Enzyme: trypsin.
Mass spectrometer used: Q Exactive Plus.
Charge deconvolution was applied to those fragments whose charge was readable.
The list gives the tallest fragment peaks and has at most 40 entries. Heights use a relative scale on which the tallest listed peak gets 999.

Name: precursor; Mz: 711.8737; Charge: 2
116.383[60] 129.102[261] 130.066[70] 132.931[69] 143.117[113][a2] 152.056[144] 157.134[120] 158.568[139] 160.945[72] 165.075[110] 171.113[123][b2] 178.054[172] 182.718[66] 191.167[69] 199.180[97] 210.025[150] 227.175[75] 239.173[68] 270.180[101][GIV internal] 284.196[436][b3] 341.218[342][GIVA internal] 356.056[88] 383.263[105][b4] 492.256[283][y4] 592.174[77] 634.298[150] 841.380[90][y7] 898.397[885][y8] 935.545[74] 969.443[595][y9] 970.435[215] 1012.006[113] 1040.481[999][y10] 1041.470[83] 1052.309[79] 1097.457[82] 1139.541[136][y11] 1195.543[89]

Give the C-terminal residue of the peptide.
R, that is, arginine.

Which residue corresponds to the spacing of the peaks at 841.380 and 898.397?
For a gap of 57.017, the match is glycine (G), with residue mass 57.021.

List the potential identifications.
1. IGIVAAGYADGYPR 99%